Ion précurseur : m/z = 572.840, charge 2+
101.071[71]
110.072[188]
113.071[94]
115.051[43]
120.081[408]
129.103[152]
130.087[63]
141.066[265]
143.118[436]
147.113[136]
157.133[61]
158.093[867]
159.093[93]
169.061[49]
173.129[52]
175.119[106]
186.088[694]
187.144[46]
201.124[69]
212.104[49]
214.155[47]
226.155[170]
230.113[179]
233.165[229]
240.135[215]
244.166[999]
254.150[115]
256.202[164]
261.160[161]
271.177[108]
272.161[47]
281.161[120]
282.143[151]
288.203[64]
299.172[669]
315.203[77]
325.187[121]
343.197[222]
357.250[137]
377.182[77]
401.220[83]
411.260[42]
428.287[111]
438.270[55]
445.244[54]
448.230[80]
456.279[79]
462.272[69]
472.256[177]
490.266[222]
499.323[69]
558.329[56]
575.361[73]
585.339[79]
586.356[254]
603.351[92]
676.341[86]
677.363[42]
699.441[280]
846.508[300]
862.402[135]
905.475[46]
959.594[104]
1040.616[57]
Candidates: {"NALFLSAALPK": 0.99}
Modifications: none | Theoretical neutral mass: 1143.6652 Da | Matched intensity: 66% | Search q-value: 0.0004 | Precursor neutral mass: 1143.665 Da
Fragment annotation: 120.081 is imm. F, 129.103 is y1-H2O, 130.087 is y1-NH3, 147.113 is y1, 158.093 is a2, 169.061 is b2-NH3, 173.129 is int(LS-CO), 186.088 is b2, 201.124 is int(LS), 212.104 is int(SAA-H2O), 226.155 is y2-H2O, 230.113 is int(SAA), 233.165 is int(LF-CO), 244.166 is y2, 254.150 is int(LSA-H2O), 261.160 is int(LF), 271.177 is a3, 272.161 is int(LSA), 281.161 is b3-H2O, 282.143 is b3-NH3, 299.172 is b3, 343.197 is int(LSAA), 357.250 is y3, 411.260 is y4-NH3, 428.287 is y4, 499.323 is y5, 586.356 is y6, 699.441 is y7, 846.508 is y8, 959.594 is y9

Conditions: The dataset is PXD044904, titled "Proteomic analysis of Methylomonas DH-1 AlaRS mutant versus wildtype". Organism(s): Methylomonas sp. The sample: strain: DH-1; material: cells; medium: nitrate mineral salts medium with 20% methane. Peptides were generated by digestion with trypsin. Instrument: Q Exactive Plus (fragmentation by HCD).